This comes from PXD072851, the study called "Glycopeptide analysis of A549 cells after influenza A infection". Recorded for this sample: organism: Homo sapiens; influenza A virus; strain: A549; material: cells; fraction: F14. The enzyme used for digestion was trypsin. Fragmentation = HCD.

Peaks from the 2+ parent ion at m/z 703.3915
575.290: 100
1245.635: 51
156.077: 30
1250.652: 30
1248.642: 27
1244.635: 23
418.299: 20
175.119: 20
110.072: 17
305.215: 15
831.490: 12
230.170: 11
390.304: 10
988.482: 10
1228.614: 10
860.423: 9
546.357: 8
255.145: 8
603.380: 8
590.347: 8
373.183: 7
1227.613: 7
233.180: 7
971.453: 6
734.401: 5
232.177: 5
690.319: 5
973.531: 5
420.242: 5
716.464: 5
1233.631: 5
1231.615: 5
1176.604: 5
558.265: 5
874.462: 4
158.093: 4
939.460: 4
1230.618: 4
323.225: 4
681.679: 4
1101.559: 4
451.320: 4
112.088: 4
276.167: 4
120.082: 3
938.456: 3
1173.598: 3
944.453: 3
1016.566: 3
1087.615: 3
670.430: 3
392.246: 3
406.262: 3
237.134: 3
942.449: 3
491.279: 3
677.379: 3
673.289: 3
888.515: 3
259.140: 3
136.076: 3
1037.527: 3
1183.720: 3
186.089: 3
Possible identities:
1) [TMTpro]-LQGLDGQNTR | very strong, 99%
Formula: C52[13C]7H101N17[15N]2O20
Bond coverage: 9 of 9
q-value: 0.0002
Protein match: Centrosomal protein CCDC61 (CCDC61, Q9Y6R9)
Organism: Homo sapiens
Order not shown by the fragments: none
Peak labels:
575.290: 100 (y5+)
1245.635: 51 (?)
156.077: 30 (?)
1250.652: 30 (?)
1248.642: 27 (?)
1244.635: 23 (?)
418.299: 20 (b1+)
175.119: 20 (y1+)
110.072: 17 (?)
305.215: 15 (cleaved tag)
831.490: 12 (b5+)
230.170: 11 (?)
390.304: 10 (a1+)
988.482: 10 (y9+)
1228.614: 10 (?)
860.423: 9 (y8+)
546.357: 8 (b2+)
255.145: 8 (?)
603.380: 8 (b3+)
590.347: 8 (?)
373.183: 7 (y3-NH3+)
1227.613: 7 (?)
233.180: 7 (?)
971.453: 6 (y9-NH3+)
734.401: 5 (?)
232.177: 5 (?)
690.319: 5 (y6+)
973.531: 5 (?)
420.242: 5 (?)
716.464: 5 (b4+)
1233.631: 5 (?)
1231.615: 5 (?)
1176.604: 5 (?)
558.265: 5 (y5-NH3+)
874.462: 4 (?)
158.093: 4 (y1-NH3+)
939.460: 4 (?)
1230.618: 4 (?)
323.225: 4 (?)
681.679: 4 (?)
1101.559: 4 (?)
451.320: 4 (?)
112.088: 4 (immonium R-NH3)
276.167: 4 (y2+)
120.082: 3 (?)
938.456: 3 (?)
1173.598: 3 (?)
944.453: 3 (?)
1016.566: 3 (b7+)
1087.615: 3 (?)
670.430: 3 (?)
392.246: 3 (?)
406.262: 3 (?)
237.134: 3 (?)
942.449: 3 (?)
491.279: 3 (?)
677.379: 3 (?)
673.289: 3 (y6-NH3+)
888.515: 3 (b6+)
259.140: 3 (y2-NH3+)
136.076: 3 (?)
1037.527: 3 (?)
1183.720: 3 (?)
186.089: 3 (int(QG))